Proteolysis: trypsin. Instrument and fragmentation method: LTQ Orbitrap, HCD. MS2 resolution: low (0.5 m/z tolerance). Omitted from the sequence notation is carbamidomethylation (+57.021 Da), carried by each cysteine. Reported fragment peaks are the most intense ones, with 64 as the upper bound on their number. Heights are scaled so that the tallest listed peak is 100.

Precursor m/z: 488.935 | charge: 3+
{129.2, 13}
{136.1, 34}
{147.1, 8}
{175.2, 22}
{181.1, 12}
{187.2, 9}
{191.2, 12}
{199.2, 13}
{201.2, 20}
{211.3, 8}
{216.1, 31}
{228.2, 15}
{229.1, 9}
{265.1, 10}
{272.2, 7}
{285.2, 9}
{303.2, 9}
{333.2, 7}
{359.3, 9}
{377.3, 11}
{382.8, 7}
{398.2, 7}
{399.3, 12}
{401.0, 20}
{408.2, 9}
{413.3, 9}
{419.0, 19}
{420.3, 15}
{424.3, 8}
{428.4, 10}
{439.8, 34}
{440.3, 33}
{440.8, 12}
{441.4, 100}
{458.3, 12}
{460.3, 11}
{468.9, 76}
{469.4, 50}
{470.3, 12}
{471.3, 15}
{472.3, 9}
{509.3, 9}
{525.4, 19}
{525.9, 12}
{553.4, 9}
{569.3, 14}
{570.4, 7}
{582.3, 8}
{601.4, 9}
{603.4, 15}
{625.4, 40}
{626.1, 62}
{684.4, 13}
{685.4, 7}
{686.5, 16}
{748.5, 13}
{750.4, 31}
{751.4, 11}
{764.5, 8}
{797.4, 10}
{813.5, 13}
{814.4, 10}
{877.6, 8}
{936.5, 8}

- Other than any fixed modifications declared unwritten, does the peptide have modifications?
  No, none.

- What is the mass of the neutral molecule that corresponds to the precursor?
  Computed: 1463.783 Da. Method: (m/z − 1.00728) × 3.

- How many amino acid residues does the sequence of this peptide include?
  Number of residues: 13.

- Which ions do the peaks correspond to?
  y1 +R at 175.2, y2 +P at 272.2, y3 +R at 428.4, y8 at 936.5, y8++ at 468.9, y11++ +SLL at 625.4, b2 +SQ at 216.1, b3 +S at 303.2, b2-NH3 at 199.2, b3-H2O at 285.2, b4-NH3 at 399.3, y9++ or y4-H2O at 525.4

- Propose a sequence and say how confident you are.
  SQSLLPPAQDRPR - 99%

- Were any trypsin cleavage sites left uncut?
  There are none.